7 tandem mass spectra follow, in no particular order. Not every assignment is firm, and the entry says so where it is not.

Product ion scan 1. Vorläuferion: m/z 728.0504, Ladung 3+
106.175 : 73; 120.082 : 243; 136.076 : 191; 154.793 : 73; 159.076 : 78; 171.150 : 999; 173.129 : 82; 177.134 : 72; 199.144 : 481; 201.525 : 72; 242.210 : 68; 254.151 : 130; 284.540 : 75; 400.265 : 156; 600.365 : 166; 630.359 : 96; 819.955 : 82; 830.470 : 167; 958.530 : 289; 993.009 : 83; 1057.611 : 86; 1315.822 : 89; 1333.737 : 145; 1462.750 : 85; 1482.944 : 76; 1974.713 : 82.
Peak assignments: y3 +PRK 400.27 | y5 +ET 630.36 | y7 +SL 830.47 | y8 +Q 958.53 | y9 +V 1057.61 | y12 +EEF 1462.75 | b2 +VV 199.14 | a2 171.15 | GT internal 159.08 | F immonium 120.08 | Y immonium 136.08
Candidate sequences:
  VVGTYSIEEFVQSLETPRK (highly likely, 90%)
Modifications: none
Chemical formula: C98H156N24O32
Bond coverage: 7 of 18
Termini: one end was not made by the enzyme

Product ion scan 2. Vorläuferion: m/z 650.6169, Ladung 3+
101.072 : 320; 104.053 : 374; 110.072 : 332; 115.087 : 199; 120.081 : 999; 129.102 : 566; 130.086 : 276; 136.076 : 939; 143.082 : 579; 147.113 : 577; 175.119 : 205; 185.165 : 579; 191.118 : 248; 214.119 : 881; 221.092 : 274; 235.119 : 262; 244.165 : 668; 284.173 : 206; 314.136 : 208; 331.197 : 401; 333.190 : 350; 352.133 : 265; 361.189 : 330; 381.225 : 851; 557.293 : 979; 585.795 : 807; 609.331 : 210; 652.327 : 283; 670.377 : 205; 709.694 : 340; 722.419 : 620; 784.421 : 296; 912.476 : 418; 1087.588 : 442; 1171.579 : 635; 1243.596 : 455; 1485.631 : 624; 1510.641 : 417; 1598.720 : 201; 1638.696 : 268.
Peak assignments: y1 +K 147.11 | y13 1485.63 | y14 +I 1598.72 | b2 +YG 221.09 | b3 +M 352.13 | y1-H2O 129.10 | y1-NH3 130.09 | b13-H2O 1510.64 | M immonium 104.05 | Y immonium 136.08
Candidate sequences:
  YGMIYVDRDNEGN[+0.9840]GSMK (more likely than not, 65%)
  YGMIYVDRDN[+0.9840]EGNGSMK (less likely, 15%)
The peaks do not settle the modification site.

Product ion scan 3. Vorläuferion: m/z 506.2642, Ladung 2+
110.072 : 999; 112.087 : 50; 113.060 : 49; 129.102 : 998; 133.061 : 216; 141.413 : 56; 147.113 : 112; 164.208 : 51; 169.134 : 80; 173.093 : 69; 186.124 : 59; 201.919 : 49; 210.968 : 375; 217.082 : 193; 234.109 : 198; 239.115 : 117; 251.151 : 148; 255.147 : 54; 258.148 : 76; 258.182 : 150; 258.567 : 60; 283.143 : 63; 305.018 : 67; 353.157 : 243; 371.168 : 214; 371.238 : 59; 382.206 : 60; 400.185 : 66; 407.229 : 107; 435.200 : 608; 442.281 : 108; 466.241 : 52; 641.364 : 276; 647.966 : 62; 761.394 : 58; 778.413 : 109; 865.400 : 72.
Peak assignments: y1 +N 133.06 | y2 +T 234.11 | y3 +H 371.17 | b2 +KG 186.12 | b6 641.36 | y2-NH3 217.08 | y3-H2O 353.16 | y4-H2O 466.24 | b3-NH3 283.14 | b4-NH3 382.21 | b7-NH3 761.39 | HT internal 239.12 | IH internal 251.15 | GNVE internal 400.19 | H immonium 110.07
Candidate sequences:
  KGNVEIHTN (almost certain, 99%)
Modifications: none
Chemical formula: C42H70N14O15
Bond coverage: 4 of 8
Termini: one end was not made by the enzyme

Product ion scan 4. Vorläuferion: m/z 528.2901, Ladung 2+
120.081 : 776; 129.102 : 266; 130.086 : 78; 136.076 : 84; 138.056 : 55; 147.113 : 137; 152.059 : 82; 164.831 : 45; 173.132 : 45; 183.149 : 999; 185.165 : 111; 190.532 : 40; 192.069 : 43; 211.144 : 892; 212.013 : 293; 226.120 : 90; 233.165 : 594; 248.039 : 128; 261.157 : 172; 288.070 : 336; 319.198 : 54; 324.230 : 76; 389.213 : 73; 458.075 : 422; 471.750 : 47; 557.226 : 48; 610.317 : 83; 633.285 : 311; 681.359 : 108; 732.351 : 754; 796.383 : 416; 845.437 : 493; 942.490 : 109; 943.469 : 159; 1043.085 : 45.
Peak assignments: none made
Candidate sequences: no confident match

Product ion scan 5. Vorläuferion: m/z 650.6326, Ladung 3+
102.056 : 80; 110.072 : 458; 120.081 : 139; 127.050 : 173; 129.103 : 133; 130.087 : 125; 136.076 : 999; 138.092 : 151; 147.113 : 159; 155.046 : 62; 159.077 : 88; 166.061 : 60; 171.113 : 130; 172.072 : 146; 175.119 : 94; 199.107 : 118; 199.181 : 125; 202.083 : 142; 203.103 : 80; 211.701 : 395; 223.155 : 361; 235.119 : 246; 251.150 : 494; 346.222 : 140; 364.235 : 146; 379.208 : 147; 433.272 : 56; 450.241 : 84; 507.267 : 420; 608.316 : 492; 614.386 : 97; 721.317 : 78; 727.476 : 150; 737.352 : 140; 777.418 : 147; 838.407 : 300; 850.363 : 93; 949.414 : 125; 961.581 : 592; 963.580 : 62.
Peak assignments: y1 +R 175.12 | y3 +FG 379.21 | y4 +A 450.24 | y5 +G 507.27 | y6 +T 608.32 | y7 +E 737.35 | y8 +T 838.41 | b2 +GN 172.07 | b7 721.32 | b8 +E 850.36 | b9 +V 949.41 | b2-NH3 155.05 | TG internal 159.08 | PT-CO internal 171.11 | PT internal 199.11 | E immonium 102.06 | F immonium 120.08 | Y immonium 136.08
Candidate sequences:
  GNPTVEVEVYTETGAFGR, carrying an aluminium ion in place of three protons (+23.958 Da) at an undetermined site (highly likely, 90%)

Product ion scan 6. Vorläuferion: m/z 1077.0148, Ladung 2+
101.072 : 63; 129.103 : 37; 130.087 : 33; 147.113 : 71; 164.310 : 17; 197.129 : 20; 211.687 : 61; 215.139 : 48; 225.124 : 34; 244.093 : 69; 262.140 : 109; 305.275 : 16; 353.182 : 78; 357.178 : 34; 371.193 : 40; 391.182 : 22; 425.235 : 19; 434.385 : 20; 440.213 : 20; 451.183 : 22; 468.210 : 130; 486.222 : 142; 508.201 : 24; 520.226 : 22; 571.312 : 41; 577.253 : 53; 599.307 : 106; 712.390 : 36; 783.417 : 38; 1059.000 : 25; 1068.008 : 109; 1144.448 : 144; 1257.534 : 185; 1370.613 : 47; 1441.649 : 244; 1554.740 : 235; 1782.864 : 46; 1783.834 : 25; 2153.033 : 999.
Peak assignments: y1 +K 147.11 | y2 +D 262.14 | y3 +E 391.18 | y4 +E 520.23 | y5 +G 577.25 | y10 1144.45 | y11 +L 1257.53 | y12 +I 1370.61 | y13 +A 1441.65 | y14 +I 1554.74 | y16 +DI 1782.86 | b3 +ELQ 371.19 | b4 +D 486.22 | b5 +I 599.31 | b6 +I 712.39 | y1-H2O 129.10 | y1-NH3 130.09 | b2-H2O 225.12 | b3-H2O 353.18 | b4-H2O 468.21 | a2 215.14 | a5 571.31 | precursor-H2O^2 1068.01 | precursor 2153.03 | QD internal 244.09 | LQD internal 357.18 | Q immonium 101.07
Candidate sequences:
  ELQDIIAILGMDELGEEDK plus a sodium ion in place of a proton (+21.982 Da), site not determined (highly likely, 90%)

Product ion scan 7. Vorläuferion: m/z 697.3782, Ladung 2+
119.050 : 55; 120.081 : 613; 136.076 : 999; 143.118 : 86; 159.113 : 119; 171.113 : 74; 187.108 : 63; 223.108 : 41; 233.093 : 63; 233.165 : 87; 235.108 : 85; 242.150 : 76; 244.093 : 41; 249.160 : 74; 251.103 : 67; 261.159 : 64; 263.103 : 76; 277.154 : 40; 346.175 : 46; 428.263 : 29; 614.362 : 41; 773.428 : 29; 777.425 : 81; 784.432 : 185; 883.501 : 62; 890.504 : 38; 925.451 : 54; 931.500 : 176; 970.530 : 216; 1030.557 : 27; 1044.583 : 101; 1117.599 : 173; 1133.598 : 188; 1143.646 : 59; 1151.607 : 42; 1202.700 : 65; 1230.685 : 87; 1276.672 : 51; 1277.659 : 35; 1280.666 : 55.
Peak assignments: y4 428.26 | y6 +SV 614.36 | y7 +Y 777.43 | y8 +L 890.50 | y12 1280.67 | b2 +IG 171.11 | b3 +A 242.15 | a2 143.12 | SV-CO internal 159.11 | SV internal 187.11 | YS-CO internal 223.11 | YS-H2O internal 233.09 | FL-CO internal 233.17 | DF-CO internal 235.11 | GAD internal 244.09 | LY-CO internal 249.16 | YS internal 251.10 | FL internal 261.16 | DF internal 263.10 | LY internal 277.15 | F immonium 120.08 | Y immonium 136.08
Candidate sequences:
  IGADFLYSVGT[-18.0106]LR (more likely than not, 65%)
  IGADFLYS[-18.0106]VGTLR (less likely, 5%)
The peaks do not settle the modification site.

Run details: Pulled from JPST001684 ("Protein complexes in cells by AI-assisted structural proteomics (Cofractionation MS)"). The sample analysed here came from Bacillus subtilis subsp. subtilis str. 168. Protease used: trypsin. MS used: Q Exactive.